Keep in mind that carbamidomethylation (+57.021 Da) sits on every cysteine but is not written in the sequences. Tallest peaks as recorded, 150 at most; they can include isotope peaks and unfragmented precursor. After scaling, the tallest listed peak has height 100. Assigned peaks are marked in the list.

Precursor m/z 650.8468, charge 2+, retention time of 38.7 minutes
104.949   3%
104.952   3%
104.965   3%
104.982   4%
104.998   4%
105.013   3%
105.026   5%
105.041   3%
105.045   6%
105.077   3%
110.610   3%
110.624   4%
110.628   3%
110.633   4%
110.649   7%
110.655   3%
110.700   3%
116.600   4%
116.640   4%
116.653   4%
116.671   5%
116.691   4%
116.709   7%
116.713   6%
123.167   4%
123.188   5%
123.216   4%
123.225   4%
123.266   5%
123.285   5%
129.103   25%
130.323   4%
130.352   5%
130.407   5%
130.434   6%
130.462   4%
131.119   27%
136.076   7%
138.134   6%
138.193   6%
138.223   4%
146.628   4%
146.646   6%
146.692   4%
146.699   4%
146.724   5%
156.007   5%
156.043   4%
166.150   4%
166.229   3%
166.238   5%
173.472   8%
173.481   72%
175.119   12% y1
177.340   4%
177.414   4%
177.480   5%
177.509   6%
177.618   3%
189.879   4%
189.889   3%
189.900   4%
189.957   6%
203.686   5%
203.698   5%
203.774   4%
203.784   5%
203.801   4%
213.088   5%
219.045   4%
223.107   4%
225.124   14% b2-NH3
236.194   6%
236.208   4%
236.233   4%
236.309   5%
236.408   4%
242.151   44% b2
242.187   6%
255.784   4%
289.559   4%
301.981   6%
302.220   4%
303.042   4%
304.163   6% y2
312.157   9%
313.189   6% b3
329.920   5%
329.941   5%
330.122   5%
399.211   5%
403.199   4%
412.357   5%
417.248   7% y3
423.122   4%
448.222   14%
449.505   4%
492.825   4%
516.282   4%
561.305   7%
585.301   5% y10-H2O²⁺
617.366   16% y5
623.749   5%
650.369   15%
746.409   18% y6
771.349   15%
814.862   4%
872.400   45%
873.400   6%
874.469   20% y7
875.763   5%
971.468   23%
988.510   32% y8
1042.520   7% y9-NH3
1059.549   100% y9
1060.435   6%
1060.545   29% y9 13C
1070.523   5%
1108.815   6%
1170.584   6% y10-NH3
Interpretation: LQANQESLLER - 0.99
Calculated monoisotopic mass: 1299.6783 Da
Precursor error: +0.6 ppm
Protein: DUF2802 domain-containing protein (DVU_3225, Q725H1)
Position in protein: 39-49
Species: Nitratidesulfovibrio vulgaris
Residues whose order the peaks leave open: L1-Q2, S7-L8

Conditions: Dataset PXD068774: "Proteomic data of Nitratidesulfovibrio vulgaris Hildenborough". This one is from Nitratidesulfovibrio vulgaris str. Hildenborough. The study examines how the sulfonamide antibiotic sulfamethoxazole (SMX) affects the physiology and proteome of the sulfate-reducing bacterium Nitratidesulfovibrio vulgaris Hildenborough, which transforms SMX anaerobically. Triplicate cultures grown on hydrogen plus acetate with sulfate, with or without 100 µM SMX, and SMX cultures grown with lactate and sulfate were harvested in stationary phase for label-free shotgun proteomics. Recorded for this sample: strain: Hildenborough DSM 644; material: whole cell pellet; treatment: no sulfamethoxazole; dose: 0 µM; medium: hydrogen, acetate, sulfate; time: day 31, late stationary phase; extract: tryptic digest of crude extract. Digestion enzyme: trypsin. The instrument in this experiment was Orbitrap Fusion; ions were fragmented by HCD.